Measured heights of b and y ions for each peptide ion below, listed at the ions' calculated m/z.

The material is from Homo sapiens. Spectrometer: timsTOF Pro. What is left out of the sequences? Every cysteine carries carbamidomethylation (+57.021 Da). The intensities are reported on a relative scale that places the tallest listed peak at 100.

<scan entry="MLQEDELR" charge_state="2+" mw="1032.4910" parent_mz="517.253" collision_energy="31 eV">
<msms>
  <ion mz="789.374" intensity="100" ion="y6"/>
  <ion mz="661.315" intensity="55" ion="y5"/>
  <ion mz="417.246" intensity="25" ion="y3"/>
  <ion mz="288.203" intensity="17" ion="y2"/>
  <ion mz="902.458" intensity="14" ion="y7"/>
  <ion mz="532.273" intensity="9" ion="y4"/>
</msms>
</scan>

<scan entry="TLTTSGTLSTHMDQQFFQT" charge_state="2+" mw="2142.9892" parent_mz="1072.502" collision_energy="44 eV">
<msms>
  <ion mz="798.378" intensity="100" ion="y6"/>
  <ion mz="1369.584" intensity="82" ion="y11"/>
  <ion mz="775.420" intensity="71" ion="b8"/>
  <ion mz="395.193" intensity="70" ion="y3"/>
  <ion mz="504.266" intensity="69" ion="b5"/>
  <ion mz="862.452" intensity="48" ion="b9"/>
  <ion mz="1100.558" intensity="17" ion="b11"/>
</msms>
</scan>

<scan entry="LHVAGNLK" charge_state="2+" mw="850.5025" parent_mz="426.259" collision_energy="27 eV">
<msms>
  <ion mz="601.367" intensity="100" ion="y6"/>
  <ion mz="502.298" intensity="93" ion="y5"/>
  <ion mz="251.150" intensity="49" ion="b2"/>
  <ion mz="592.320" intensity="33" ion="b6"/>
  <ion mz="374.240" intensity="30" ion="y3"/>
  <ion mz="738.426" intensity="24" ion="y7"/>
  <ion mz="478.277" intensity="23" ion="b5"/>
  <ion mz="431.261" intensity="22" ion="y4"/>
  <ion mz="350.219" intensity="18" ion="b3"/>
  <ion mz="421.256" intensity="18" ion="b4"/>
  <ion mz="260.197" intensity="16" ion="y2"/>
  <ion mz="705.404" intensity="15" ion="b7"/>
</msms>
</scan>

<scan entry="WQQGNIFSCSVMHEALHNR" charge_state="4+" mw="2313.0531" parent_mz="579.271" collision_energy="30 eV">
<msms>
  <ion mz="553.780" intensity="100" ion="y9^2+"/>
  <ion mz="727.352" intensity="60" ion="b6"/>
  <ion mz="677.311" intensity="54" ion="y11^2+"/>
  <ion mz="426.221" intensity="50" ion="y3"/>
  <ion mz="1007.484" intensity="46" ion="y8"/>
  <ion mz="876.443" intensity="43" ion="y7"/>
  <ion mz="720.827" intensity="39" ion="y12^2+"/>
  <ion mz="438.725" intensity="36" ion="y7^2+"/>
  <ion mz="610.342" intensity="34" ion="y5"/>
  <ion mz="597.296" intensity="34" ion="y10^2+"/>
  <ion mz="614.268" intensity="29" ion="b5"/>
  <ion mz="794.361" intensity="27" ion="y13^2+"/>
  <ion mz="315.145" intensity="27" ion="b2"/>
  <ion mz="504.246" intensity="26" ion="y8^2+"/>
  <ion mz="289.162" intensity="25" ion="y2"/>
  <ion mz="739.385" intensity="25" ion="y6"/>
  <ion mz="539.305" intensity="24" ion="y4"/>
  <ion mz="443.204" intensity="22" ion="b3"/>
  <ion mz="1106.552" intensity="22" ion="y9"/>
  <ion mz="1064.494" intensity="13" ion="y18^2+"/>
  <ion mz="1193.584" intensity="9" ion="y10"/>
</msms>
</scan>

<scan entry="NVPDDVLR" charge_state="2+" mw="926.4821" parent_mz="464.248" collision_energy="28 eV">
<msms>
  <ion mz="714.378" intensity="100" ion="y6"/>
  <ion mz="387.271" intensity="33" ion="y3"/>
  <ion mz="617.325" intensity="29" ion="y5"/>
  <ion mz="502.298" intensity="27" ion="y4"/>
  <ion mz="288.203" intensity="16" ion="y2"/>
  <ion mz="753.378" intensity="13" ion="b7"/>
</msms>
</scan>

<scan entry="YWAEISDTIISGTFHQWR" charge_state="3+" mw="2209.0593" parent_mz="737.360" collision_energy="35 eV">
<msms>
  <ion mz="895.447" intensity="100" ion="y15^2+"/>
  <ion mz="626.316" intensity="71" ion="y4"/>
  <ion mz="550.230" intensity="69" ion="b4"/>
  <ion mz="421.187" intensity="68" ion="b3"/>
  <ion mz="930.966" intensity="68" ion="y16^2+"/>
  <ion mz="509.746" intensity="66" ion="y8^2+"/>
  <ion mz="361.198" intensity="61" ion="y2"/>
  <ion mz="774.384" intensity="60" ion="y13^2+"/>
  <ion mz="1018.485" intensity="60" ion="y8"/>
  <ion mz="773.384" intensity="54" ion="y5"/>
  <ion mz="489.257" intensity="52" ion="y3"/>
  <ion mz="931.453" intensity="47" ion="y7"/>
  <ion mz="874.432" intensity="33" ion="y6"/>
  <ion mz="1131.569" intensity="32" ion="y9"/>
  <ion mz="1018.481" intensity="28" ion="b17^2+"/>
  <ion mz="1244.653" intensity="18" ion="y10"/>
  <ion mz="1345.701" intensity="6" ion="y11"/>
</msms>
</scan>

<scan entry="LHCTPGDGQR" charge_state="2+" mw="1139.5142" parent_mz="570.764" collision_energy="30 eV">
<msms>
  <ion mz="251.150" intensity="100" ion="b2"/>
  <ion mz="890.378" intensity="84" ion="y8"/>
  <ion mz="411.181" intensity="53" ion="b3"/>
  <ion mz="360.199" intensity="51" ion="y3"/>
  <ion mz="730.348" intensity="45" ion="y7"/>
  <ion mz="629.300" intensity="39" ion="y6"/>
  <ion mz="781.330" intensity="35" ion="b7"/>
</msms>
</scan>

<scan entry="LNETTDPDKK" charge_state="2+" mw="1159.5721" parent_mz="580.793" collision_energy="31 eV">
<msms>
  <ion mz="703.362" intensity="100" ion="y6"/>
  <ion mz="487.287" intensity="91" ion="y4"/>
  <ion mz="458.225" intensity="70" ion="b4"/>
  <ion mz="804.410" intensity="62" ion="y7"/>
  <ion mz="1047.495" intensity="42" ion="y9"/>
  <ion mz="933.452" intensity="33" ion="y8"/>
  <ion mz="602.314" intensity="29" ion="y5"/>
</msms>
</scan>

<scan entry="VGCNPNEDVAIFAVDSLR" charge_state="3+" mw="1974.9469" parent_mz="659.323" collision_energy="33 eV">
<msms>
  <ion mz="920.520" intensity="100" ion="y8"/>
  <ion mz="771.309" intensity="98" ion="b7"/>
  <ion mz="660.367" intensity="76" ion="y6"/>
  <ion mz="589.330" intensity="69" ion="y5"/>
  <ion mz="773.399" intensity="62" ion="y14^2+"/>
  <ion mz="375.235" intensity="52" ion="y3"/>
  <ion mz="1169.526" intensity="48" ion="b11"/>
  <ion mz="642.266" intensity="42" ion="b6"/>
  <ion mz="991.557" intensity="30" ion="y9"/>
  <ion mz="490.262" intensity="28" ion="y4"/>
  <ion mz="807.436" intensity="27" ion="y7"/>
  <ion mz="886.336" intensity="25" ion="b8"/>
</msms>
</scan>

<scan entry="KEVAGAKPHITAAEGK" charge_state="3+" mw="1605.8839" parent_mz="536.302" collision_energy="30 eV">
<msms>
  <ion mz="730.896" intensity="100" ion="b15^2+"/>
  <ion mz="625.846" intensity="83" ion="y13^2+"/>
  <ion mz="923.495" intensity="75" ion="y9"/>
  <ion mz="357.213" intensity="74" ion="b3"/>
  <ion mz="826.442" intensity="68" ion="y8"/>
  <ion mz="675.380" intensity="65" ion="y14^2+"/>
  <ion mz="1122.627" intensity="58" ion="y11"/>
  <ion mz="637.864" intensity="44" ion="b13^2+"/>
  <ion mz="576.299" intensity="42" ion="y6"/>
  <ion mz="684.404" intensity="41" ion="b7"/>
  <ion mz="516.303" intensity="36" ion="b10^2+"/>
  <ion mz="689.383" intensity="35" ion="y7"/>
  <ion mz="556.309" intensity="32" ion="b6"/>
  <ion mz="590.328" intensity="6" ion="y12^2+"/>
</msms>
</scan>